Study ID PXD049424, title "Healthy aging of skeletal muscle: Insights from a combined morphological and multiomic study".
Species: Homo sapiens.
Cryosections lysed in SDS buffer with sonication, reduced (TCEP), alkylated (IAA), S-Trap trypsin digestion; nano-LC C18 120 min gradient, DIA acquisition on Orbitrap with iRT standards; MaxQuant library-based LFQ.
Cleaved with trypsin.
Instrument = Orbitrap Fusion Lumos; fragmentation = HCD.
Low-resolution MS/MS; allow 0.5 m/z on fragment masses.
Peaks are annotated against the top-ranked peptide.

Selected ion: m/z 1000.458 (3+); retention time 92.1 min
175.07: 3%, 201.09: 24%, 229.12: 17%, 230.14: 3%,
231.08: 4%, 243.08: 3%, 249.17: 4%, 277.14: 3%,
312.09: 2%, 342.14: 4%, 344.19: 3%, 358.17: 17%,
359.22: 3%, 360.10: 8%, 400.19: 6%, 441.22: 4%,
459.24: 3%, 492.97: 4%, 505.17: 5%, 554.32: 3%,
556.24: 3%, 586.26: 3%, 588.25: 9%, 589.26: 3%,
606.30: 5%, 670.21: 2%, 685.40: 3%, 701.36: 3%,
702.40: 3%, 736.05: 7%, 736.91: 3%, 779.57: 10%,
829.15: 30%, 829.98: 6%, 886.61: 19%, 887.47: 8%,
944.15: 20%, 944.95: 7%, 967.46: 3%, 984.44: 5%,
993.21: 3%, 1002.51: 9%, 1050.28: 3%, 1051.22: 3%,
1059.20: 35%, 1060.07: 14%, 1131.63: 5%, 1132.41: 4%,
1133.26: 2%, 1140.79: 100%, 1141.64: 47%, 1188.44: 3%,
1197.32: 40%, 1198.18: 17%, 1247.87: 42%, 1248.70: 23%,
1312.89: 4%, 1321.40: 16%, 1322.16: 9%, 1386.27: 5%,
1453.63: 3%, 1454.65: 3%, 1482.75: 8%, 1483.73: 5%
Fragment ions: 175.07 [y1 +R]; 400.19 [y3 +PQ]; 556.24 [y4 +R]; 685.40 [y5 +E]; 984.44 [y8 +GLE]; 492.97 [y8++]; 736.05 [y12++]; 779.57 [y13++ +S]; 829.15 [y14++ +V]; 886.61 [y15++ +D]; 944.15 [y16++ +D]; 1059.20 [y18++ +DD]; 1140.79 [y19++ +Y]; 1197.32 [y20++ +I]; 1247.87 [y21++ +T]; 1321.40 [y22++ +F]; 229.12 [b2 +DL]; 358.17 [b3 +E]; 505.17 [b4 +F]; 606.30 [b5 +T]; 967.46 [y8-NH3]; 588.25 [b5-H2O]; 701.36 [b6-H2O]; 201.09 [a2]; 359.22 [b3 13C]; 589.26 [b5-H2O 13C]
Peptide: DLEFTIYDDDDVSPFLEGLEERPQR via the M+1 peak (0.55)